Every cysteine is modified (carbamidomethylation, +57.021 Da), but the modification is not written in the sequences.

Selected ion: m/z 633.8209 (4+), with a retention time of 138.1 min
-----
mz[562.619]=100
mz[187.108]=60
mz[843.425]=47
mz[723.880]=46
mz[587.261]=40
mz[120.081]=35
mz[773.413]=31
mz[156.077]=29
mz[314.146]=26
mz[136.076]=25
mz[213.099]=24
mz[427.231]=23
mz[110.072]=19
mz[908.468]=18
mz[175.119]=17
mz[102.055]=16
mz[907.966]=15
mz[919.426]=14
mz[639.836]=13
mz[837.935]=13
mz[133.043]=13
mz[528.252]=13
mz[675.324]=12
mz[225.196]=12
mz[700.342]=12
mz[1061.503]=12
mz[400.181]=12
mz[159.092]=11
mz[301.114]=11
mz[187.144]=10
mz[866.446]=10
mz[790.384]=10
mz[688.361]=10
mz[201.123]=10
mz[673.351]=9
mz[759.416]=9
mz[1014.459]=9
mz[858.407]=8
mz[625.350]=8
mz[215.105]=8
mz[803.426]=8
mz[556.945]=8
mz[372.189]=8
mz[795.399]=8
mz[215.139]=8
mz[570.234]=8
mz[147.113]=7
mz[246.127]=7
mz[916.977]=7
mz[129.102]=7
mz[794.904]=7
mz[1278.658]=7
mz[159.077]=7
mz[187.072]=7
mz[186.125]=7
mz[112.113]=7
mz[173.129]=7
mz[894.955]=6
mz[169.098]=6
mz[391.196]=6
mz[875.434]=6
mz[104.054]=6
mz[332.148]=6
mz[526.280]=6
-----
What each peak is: imm(E) at 102.055 | imm(H) at 110.072 | imm(F) at 120.081 | imm(C(cam)) at 133.043 | y1 at 156.077 | a2 at 159.077 | internal PA at 169.098 | b2 at 187.072 | internal TL-CO at 187.144 | y2 at 213.099 | internal TL at 215.139 | b3 at 301.114 | y3 at 314.146 | a4 at 372.189 | b4 at 400.181 | y4 at 427.231 | y5 at 587.261 | b11++ at 639.836 | b12++ at 688.361 | y6 at 700.342 | b13++ at 723.880 | b14++ at 773.413 | b15++ at 837.935 | y8 at 858.407 | b16++ at 866.446 | b17-H2O++ at 907.966 | b17-H2O++ 13C at 908.468 | b17++ at 916.977 | b11 at 1278.658
Best candidate: ADNVVLHRPFEPAVEGTLCLTGH [0.99]
Modified residues: only the fixed ones; Chemical formula: C111H174N32O34S; Calculated mass: 2531.2591 Da; Mass error: -1.8 ppm; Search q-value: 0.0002; Precursor neutral mass: 2531.254 Da; Specificity: one end was not made by the enzyme; Stretches of unproven order: A1-D2, V5-E11

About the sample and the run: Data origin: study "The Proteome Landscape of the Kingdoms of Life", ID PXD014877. Conditions of this sample: organism: Gallus gallus; fraction: high-pH fraction 7. The protease used was trypsin. Fragmentation: HCD; instrument: Q Exactive.